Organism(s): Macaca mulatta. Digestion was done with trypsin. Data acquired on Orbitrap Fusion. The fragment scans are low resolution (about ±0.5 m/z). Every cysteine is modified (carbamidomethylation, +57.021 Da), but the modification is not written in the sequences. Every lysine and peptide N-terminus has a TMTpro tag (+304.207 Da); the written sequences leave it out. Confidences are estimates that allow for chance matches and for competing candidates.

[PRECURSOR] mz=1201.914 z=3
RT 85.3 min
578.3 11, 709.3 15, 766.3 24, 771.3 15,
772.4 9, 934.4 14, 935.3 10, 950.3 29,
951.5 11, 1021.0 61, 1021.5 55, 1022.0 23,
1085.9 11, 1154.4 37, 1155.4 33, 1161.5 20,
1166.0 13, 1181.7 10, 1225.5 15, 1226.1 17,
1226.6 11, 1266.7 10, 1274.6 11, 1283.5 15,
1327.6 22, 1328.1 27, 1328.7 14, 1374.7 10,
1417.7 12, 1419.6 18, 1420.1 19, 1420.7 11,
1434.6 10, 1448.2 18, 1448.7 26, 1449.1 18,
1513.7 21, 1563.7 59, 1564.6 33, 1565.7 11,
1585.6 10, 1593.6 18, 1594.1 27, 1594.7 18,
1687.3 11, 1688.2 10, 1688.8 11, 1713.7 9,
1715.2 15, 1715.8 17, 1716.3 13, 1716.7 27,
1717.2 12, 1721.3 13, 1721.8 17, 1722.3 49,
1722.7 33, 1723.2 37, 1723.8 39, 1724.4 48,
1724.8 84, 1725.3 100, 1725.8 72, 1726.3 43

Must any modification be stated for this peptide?
No modification to report.

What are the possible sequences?
#1 LCMGPSPNLCEPNNKEGYYGYTGAFR [firm]

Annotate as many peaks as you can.
y15(2+)	1021.0
b11	1563.7
y10	1154.4
y10 13C	1155.4
b11 13C	1564.6
b6	950.3
y25(2+)	1594.1
y20(2+)	1328.1
y23(2+)	1448.7
b4	766.3
y24(2+)	1513.7
b8	1161.5
y22(2+)	1420.1
y12	1715.8
y7	771.3
b25(2+)	1715.2
y11	1283.5
b16(2+)	1225.5
b3	709.3
y8	934.4
y17(2+)	1166.0
b19(2+) or b10-17	1417.7
y16(2+)	1085.9
b9	1274.6
b2	578.3
b6 13C	951.5
y8 13C	935.3
b10	1434.6
y7 13C	772.4

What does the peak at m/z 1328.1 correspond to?
m/z 1328.1 is y20(2+): the last 20 residues (PNLCEPNNKEGYYGYTGAFR), charge 2+.

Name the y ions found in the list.
y7, y8, y10, y11, y12, y15, y16, y17, y20, y22, y23, y24 and y25.